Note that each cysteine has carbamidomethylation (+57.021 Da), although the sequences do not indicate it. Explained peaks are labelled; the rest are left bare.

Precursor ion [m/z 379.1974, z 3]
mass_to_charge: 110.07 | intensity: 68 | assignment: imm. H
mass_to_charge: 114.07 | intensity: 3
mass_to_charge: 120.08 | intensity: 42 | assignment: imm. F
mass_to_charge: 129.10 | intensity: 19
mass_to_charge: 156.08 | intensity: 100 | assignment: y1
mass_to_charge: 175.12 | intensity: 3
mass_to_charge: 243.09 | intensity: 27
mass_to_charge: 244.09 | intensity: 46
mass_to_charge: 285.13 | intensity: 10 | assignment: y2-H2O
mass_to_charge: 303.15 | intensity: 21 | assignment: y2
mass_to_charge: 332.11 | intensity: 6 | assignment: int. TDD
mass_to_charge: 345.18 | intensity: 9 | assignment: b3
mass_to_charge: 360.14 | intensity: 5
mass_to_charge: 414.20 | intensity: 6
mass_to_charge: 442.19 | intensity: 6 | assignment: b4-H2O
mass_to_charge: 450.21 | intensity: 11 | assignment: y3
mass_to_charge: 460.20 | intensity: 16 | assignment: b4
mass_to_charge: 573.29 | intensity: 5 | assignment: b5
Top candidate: KTDDIIFFH
Conf.: 0.99
Chemical formula: C54H78N12O15
Theoretical neutral mass: 1134.5710 Da
Precursor mass error: -0.5 ppm
Explained intensity: 73%
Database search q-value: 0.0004
Taxon: Rattus norvegicus
Specificity: one end was not made by the enzyme

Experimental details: Taxonomy: Rattus norvegicus. Sample details: method: nanoLC-MS/MS, data-dependent acquisition, label-free. Proteins were digested with trypsin.